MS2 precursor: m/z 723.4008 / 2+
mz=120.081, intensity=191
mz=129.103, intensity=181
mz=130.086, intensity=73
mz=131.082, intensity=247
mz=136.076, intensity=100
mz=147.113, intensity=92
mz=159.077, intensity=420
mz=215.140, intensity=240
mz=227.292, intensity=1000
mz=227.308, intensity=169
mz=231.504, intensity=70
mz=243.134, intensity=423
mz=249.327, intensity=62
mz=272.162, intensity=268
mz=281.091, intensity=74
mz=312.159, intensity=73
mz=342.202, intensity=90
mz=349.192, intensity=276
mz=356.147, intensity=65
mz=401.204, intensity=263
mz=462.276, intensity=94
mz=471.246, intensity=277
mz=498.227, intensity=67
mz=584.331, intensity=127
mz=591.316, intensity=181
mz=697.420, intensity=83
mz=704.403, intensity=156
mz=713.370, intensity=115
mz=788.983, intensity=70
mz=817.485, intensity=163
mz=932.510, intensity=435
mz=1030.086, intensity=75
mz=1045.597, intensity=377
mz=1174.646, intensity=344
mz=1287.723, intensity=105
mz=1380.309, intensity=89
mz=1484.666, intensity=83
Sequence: SALELDLLEIMAK, 99%
Theoretical neutral mass: 1444.7847 Da
Bond coverage: 10 of 12
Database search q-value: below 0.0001
Species: Arabidopsis thaliana
Measured neutral mass: 1444.787 Da
Matched peaks: y1 = 147.113, y3 = 349.192, y4 = 462.276, y5 = 591.316, y6 = 704.403, y7 = 817.485, y8 = 932.510, y9 = 1045.597, y10 = 1174.646, y11 = 1287.723, b2 = 159.077, b3 = 272.162, b4 = 401.204, y1-H2O = 129.103, y1-NH3 = 130.086, a2 = 131.082, int. LE-CO = 215.140, int. LE = 243.134, int. LDL = 342.202, int. LELD = 471.246

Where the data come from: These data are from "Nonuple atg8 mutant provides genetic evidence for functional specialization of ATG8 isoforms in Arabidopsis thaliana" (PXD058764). The sample analysed here came from Arabidopsis thaliana. Conditions of this sample: strain: Col-0; material: seedlings, 7-day-old; extract: streptavidin pull-down of biotinylated proteins, on-bead trypsin digest. Proteolysis was carried out with trypsin. Tandem mass spectra were obtained on Orbitrap Exploris 480 by means of HCD fragmentation.